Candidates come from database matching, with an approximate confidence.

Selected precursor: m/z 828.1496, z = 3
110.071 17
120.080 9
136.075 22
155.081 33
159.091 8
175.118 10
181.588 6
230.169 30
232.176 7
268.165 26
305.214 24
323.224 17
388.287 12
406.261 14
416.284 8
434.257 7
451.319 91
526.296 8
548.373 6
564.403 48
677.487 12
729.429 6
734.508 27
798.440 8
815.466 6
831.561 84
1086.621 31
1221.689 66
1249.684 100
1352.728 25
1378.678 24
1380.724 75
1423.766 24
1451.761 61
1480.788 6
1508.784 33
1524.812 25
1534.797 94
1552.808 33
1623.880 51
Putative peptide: [TMTpro]-ARPGEITGYMATVPGLLK[TMTpro]
Chance of being right: 99%
PTMs: a TMTpro tag on the N-terminus and a TMTpro tag on K18
Formula: C100[13C]14H190N24[15N]4O30S
Mass error: -0.2 ppm
Explained intensity: 77%
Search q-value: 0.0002
From protein: Myeloid-associated differentiation marker (Myadm, O35682)
Protein's organism: Mus musculus
Observed mass: 2481.427 Da
Assigned peaks: 451.32 y1 +K[TMTpro]; 564.40 y2 +L; 677.49 y3 +L; 734.51 y4 +G; 831.56 y5 +P; 416.28 y5^2; 815.47 b5; 1086.62 b8 +ITG; 1249.68 b9 +Y; 1380.72 b10 +M; 1451.76 b11 +A; 1552.81 b12 +T; 798.44 b5-17; 1534.80 b12-18; 1221.69 a9; 1352.73 a10; 1423.77 a11; 1524.81 a12; 155.08 PG internal; 268.17 PGL internal; 136.08 Y immonium; 305.21 cleaved tag

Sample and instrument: The specimen is from Mus musculus. Experimental condition: material: chondrocytes; extract: total protein (unenriched); fraction: 05. The digesting enzyme was trypsin. Instrument = Orbitrap Fusion Lumos.